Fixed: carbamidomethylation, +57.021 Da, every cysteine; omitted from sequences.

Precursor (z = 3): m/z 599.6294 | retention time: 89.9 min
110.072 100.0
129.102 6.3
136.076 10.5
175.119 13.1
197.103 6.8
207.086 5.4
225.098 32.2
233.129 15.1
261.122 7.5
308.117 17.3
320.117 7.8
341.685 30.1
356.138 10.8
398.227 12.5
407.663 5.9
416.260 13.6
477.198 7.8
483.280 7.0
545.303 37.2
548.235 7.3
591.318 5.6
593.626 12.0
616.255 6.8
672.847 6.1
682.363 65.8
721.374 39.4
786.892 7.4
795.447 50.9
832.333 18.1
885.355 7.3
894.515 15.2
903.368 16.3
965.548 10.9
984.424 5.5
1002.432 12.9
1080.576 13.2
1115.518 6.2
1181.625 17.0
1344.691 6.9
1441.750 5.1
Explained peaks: 175.119 -> y1, 416.260 -> y3, 545.303 -> y4, 682.363 -> y5, 341.685 -> y5²⁺, 795.447 -> y6, 398.227 -> y6²⁺, 894.515 -> y7, 965.548 -> y8, 483.280 -> y8²⁺, 1080.576 -> y9, 1181.625 -> y10, 591.318 -> y10²⁺, 1344.691 -> y11, 672.847 -> y11²⁺, 1441.750 -> y12, 721.374 -> y12²⁺, 786.892 -> y13²⁺, 225.098 -> b2, 356.138 -> b3, 616.255 -> b5, 832.333 -> b7, 903.368 -> b8, 1002.432 -> b9, 1115.518 -> b10, 207.086 -> b2-H2O, 407.663 -> b7-H2O²⁺, 885.355 -> b8-H2O, 984.424 -> b9-H2O, 197.103 -> a2, 593.626 -> p-H2O³⁺, 233.129 -> internal PY-CO, 261.122 -> internal PY, 477.198 -> internal PYTD, 548.235 -> internal PYTDA, 110.072 -> immonium H, 136.076 -> immonium Y
Match: HSMPYTDAVLHEIQR (confidence 0.99)
Modifications: none
Molecular formula: C78H121N23O24S
Calculated monoisotopic mass: 1795.8676 Da
Precursor error: -0.7 ppm
Explained intensity: 95%

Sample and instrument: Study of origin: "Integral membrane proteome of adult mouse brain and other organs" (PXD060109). Sample organism: Mus musculus. Recorded for this sample: genotype: wild type; material: intestine; extract: integral membrane fraction (carbonate-extracted); time: adult. The protease used was trypsin.